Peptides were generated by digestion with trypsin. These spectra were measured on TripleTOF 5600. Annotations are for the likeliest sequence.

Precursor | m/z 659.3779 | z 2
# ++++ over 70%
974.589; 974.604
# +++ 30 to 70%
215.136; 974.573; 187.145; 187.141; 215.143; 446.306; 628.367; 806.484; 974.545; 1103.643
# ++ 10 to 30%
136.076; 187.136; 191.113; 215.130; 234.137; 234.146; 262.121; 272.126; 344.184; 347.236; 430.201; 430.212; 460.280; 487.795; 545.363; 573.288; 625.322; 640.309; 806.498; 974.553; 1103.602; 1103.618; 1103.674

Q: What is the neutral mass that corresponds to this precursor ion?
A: 1316.741 Da [(m/z − 1.00728) × 2].

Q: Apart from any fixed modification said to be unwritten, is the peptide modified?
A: No.

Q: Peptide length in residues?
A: Peptide length = 12 residues.

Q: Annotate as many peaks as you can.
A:
y(2) +SK	234.15
y(3) +L	347.24
y(4) +V	446.31
y(5) +V	545.36
y(7) +FN	806.48
y(9) +PA	974.57
y(9) 2+	487.80
y(10) +E	1103.60
b(2) +TL	215.14
b(3) +E	344.18
a(2)	187.15
PAFN internal	430.21

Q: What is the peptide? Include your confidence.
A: TLEPAFNVVLSK
P(correct): 0.99

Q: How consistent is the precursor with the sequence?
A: That is an error of +5.5 ppm, since the calculated m/z is 659.3743.

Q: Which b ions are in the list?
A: b2 and b3.